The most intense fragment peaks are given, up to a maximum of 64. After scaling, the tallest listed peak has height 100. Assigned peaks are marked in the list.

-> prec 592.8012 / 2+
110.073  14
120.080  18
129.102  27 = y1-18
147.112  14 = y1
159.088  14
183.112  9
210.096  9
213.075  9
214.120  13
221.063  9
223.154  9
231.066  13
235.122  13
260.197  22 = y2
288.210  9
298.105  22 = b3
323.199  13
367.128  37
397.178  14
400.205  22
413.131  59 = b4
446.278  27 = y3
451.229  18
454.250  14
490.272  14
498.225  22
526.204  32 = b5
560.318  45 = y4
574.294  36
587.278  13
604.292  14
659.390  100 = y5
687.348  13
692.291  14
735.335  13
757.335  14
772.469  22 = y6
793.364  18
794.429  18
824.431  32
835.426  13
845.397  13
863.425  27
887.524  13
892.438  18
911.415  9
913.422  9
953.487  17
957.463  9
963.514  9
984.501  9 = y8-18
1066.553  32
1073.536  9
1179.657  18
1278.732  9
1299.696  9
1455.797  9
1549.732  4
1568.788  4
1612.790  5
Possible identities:
- (pyro)-QADDIVNWLK, probability 99%
Share of listed intensity explained: 35%; Bonds covered: 7 of 9; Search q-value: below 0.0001; Residues the ladder does not order: Q1-D3

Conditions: Taxon: Cyprinus carpio. Sample details: material: skin mucus; treatment: non-exposed control; group: non-exposed control. Proteolytic enzyme: trypsin. The instrument in this experiment was TripleTOF 5600.